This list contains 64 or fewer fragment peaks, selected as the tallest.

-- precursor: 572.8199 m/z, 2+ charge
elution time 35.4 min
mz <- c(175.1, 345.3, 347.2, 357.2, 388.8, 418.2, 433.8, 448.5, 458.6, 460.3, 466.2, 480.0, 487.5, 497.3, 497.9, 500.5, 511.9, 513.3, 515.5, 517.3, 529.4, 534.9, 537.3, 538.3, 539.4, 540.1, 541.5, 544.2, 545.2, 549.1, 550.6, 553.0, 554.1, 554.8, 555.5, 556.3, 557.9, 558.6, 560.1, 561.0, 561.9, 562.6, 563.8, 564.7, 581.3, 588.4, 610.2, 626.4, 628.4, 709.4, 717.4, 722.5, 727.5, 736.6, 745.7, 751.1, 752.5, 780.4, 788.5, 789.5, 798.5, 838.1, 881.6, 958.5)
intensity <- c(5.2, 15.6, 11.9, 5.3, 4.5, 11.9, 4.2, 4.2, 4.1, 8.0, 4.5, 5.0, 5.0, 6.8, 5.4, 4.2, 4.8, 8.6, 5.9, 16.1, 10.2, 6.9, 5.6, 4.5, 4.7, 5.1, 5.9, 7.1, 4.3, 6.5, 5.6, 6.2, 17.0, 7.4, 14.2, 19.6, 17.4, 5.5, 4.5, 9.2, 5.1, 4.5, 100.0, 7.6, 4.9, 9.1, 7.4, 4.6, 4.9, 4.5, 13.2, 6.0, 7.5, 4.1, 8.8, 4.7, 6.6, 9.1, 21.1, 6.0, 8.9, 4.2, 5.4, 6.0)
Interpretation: unassigned

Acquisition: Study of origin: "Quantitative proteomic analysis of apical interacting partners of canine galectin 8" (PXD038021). The sample was prepared from Canis lupus familiaris. Recorded for this sample: treatment: GST-galectin 8 pull-down; extract: apical biotinylation and two-step affinity purification. Proteolytic enzyme: trypsin. Peptides were fragmented with CID and the spectra were recorded on LTQ Orbitrap Elite. Low-resolution MS/MS; allow 0.5 m/z on fragment masses.